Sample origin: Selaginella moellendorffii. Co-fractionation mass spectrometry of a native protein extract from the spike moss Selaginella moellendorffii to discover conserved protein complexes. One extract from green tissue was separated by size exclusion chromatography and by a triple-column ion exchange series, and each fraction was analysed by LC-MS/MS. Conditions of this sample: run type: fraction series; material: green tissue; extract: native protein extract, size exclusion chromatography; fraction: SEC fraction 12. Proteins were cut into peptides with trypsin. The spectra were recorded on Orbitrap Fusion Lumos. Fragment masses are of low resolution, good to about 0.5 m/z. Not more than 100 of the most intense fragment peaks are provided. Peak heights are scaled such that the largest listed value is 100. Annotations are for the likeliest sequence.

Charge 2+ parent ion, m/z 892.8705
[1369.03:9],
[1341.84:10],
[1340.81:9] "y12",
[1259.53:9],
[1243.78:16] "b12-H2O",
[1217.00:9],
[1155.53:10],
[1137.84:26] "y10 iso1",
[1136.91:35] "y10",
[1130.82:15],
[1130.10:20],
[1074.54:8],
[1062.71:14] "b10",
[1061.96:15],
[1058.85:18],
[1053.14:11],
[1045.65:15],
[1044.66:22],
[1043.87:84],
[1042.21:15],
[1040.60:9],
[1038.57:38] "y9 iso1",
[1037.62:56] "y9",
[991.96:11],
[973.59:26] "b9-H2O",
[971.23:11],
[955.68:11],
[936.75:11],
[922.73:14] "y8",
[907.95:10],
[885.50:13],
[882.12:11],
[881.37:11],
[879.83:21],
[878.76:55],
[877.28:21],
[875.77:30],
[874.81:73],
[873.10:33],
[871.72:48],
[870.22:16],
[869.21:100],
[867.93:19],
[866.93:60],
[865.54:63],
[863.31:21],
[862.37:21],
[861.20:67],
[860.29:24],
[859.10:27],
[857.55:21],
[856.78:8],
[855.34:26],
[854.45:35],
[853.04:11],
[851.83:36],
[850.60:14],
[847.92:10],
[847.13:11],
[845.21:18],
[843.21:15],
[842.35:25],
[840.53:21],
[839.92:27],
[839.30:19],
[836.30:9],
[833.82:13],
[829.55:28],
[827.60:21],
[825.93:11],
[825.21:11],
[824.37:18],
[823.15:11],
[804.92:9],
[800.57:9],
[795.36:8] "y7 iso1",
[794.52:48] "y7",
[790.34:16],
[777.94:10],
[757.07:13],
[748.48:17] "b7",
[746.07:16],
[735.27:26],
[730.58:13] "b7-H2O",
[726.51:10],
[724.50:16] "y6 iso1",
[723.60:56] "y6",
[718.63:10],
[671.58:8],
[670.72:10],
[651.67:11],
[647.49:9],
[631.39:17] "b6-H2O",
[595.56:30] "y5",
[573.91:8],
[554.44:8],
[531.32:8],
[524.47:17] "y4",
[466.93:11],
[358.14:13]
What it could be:
- EGEEGM[+15.9949]VDQAQATM[+15.9949]EK (high, 99%)
PTMs: oxidation on M6 and oxidation on M14; Explained intensity: 21%; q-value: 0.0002